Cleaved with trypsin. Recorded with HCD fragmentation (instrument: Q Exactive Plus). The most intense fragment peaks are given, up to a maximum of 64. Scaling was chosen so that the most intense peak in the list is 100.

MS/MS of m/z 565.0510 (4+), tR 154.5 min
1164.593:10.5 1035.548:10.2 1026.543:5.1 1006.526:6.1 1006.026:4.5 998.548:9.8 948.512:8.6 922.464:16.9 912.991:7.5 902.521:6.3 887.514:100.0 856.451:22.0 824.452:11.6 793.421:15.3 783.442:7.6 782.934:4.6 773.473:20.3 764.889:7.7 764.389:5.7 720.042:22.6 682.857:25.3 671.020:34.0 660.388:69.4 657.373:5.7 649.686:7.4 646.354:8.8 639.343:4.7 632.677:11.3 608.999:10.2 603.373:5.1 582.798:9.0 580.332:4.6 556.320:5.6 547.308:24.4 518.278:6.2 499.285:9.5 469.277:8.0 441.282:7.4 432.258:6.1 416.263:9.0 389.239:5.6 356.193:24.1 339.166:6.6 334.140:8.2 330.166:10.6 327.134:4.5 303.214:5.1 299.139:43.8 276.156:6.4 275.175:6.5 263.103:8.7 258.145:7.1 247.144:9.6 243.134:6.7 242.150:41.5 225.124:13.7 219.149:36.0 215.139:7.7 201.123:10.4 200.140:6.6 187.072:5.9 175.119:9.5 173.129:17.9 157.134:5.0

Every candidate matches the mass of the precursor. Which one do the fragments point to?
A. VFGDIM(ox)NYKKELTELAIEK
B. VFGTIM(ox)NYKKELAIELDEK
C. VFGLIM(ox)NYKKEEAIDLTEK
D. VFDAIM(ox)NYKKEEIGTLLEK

VFDAIM(ox)NYKKEEIGTLLEK, option D.

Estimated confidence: firm, 99%
Fragment annotation: 219.149 a2 | 247.144 b2 | 258.145 y2-H2O | 276.156 y2 | 334.140 internal FDA | 389.239 y3 | 580.332 y10^2 | 603.373 y5 | 608.999 y15^3 | 632.677 y16^3 | 660.388 y6 | 671.020 y17^3 | 720.042 y18^3 | 773.473 y7 | 782.934 y13^2 | 783.442 y13^2 isotope | 824.452 y14-CH4SO^2 | 856.451 y14^2 | 902.521 y8 | 912.991 y15^2 | 948.512 y16^2 | 1006.026 y17^2 | 1006.526 y17^2 isotope
Likely interfering peptide: YYSIELEFVDEKR, charge 3, m/z 564.28; its peaks: 175.119 y1 | 303.214 y2 | 327.134 b2 | 432.258 y3 | 646.354 y5 | 793.421 y6 | 922.464 y7 | 1035.548 y8 | 1164.593 y9